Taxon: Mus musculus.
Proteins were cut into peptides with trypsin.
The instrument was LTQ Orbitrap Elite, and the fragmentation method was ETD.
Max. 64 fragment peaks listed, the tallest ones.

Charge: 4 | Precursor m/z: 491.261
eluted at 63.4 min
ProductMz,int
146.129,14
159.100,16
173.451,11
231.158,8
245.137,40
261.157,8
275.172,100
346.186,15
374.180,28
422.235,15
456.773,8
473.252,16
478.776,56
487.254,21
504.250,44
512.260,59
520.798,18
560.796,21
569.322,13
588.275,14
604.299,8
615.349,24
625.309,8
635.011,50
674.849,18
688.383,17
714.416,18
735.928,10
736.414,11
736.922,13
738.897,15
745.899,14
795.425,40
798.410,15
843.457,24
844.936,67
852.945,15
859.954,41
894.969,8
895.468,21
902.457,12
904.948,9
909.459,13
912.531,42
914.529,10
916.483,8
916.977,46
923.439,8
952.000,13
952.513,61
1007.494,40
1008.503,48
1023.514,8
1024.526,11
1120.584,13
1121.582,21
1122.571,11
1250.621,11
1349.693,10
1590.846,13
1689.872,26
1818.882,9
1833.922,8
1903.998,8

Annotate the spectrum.
261.157	y(2)
604.299	y(5)
1023.514	y(9)
1833.922	y(16)
245.137	z(2)
374.180	z(3)
473.252	z(4)
588.275	z(5)
1007.494	z(9)
504.250	z(9)^2
1120.584	z(10)
560.796	z(10)^2
625.309	z(11)^2
674.849	z(12)^2
738.897	z(13)^2
844.936	z(15)^2
909.459	z(16)^2
146.129	c(1)
275.172	c(2)
487.254	c(4)
615.349	c(5)
714.416	c(6)
843.457	c(7)
422.235	c(7)^2
478.776	c(8)^2
688.383	c(12)^2
745.899	c(13)^2
795.425	c(14)^2
859.954	c(15)^2
916.977	c(16)^2
1008.503	z(9)+H
1121.582	z(10)+H
1250.621	z(11)+H
1349.693	z(12)+H
1689.872	z(15)+H

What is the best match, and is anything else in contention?
1. KEDPKVELQPPPDVENK, 99%

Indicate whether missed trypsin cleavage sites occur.
The peptide has 2, after K1 and K5.

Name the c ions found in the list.
c1, c2, c4, c5, c6, c7, c8, c12, c13, c14, c15 and c16.

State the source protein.
MAP7 domain-containing protein 2 (Map7d2, A2AG50), residues 608 to 624.